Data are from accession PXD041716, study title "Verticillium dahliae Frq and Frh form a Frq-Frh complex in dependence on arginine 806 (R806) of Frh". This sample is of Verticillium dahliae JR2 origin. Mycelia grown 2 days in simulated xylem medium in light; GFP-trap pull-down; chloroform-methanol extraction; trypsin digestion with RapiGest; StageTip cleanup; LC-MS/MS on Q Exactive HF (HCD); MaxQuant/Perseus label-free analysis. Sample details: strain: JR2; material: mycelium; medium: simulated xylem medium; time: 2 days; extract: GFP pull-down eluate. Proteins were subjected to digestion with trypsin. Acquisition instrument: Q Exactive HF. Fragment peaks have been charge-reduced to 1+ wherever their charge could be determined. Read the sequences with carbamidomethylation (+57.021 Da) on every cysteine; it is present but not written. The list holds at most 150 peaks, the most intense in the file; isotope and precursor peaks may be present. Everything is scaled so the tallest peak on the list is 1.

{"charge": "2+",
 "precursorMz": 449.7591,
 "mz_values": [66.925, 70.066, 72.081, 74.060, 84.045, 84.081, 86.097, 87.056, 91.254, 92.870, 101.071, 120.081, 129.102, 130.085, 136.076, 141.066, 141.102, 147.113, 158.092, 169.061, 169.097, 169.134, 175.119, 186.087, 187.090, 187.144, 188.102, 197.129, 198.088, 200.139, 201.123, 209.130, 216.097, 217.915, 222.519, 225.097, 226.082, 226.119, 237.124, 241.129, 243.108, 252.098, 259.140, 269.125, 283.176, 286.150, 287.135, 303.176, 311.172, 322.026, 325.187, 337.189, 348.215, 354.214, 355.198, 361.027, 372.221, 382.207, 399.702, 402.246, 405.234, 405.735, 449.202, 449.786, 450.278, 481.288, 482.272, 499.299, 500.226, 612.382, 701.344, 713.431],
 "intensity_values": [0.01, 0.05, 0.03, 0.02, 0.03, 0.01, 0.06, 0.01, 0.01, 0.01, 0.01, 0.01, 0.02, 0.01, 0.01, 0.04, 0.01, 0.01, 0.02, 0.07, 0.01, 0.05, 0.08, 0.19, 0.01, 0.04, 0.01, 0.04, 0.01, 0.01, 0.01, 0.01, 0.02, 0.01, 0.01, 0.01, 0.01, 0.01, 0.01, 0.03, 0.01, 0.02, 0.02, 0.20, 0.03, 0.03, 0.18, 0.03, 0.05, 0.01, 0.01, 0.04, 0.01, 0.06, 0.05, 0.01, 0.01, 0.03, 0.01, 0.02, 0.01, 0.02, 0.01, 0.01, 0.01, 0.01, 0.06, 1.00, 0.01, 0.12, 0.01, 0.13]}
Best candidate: ANTLPVQR 99%
Modified residues: none
Formula: C38H67N13O12
Error: +0.5 ppm
Share of listed intensity explained: 80%
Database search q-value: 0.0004
Matched peaks: y4 at 499.299 | b3-H2O at 269.125 | b2 at 186.087 | b3 at 287.135 | y6 at 713.431 | y5 at 612.382 | y1 at 175.119 | b2-NH3 at 169.061 | immonium L/I at 86.097 | y4-NH3 at 482.272 | internal PV-CO at 169.134 | immonium P at 70.066 | internal PV at 197.129 | y2-NH3 at 286.150 | b4-H2O at 382.207 | immonium Q-NH3 at 84.045 | immonium V at 72.081 | y2 at 303.176 | a2 at 158.092 | y3 at 402.246 | a3 at 259.140 | immonium T at 74.060 | internal NT at 216.097 | y7-H2O++ at 405.234 | internal NT-H2O at 198.088 | internal PVQ at 325.187 | y4-H2O at 481.288 | b2 13C at 187.090 | y6-H2O++ at 348.215 | immonium Q at 101.071 | immonium N at 87.056 | internal NT-CO at 188.102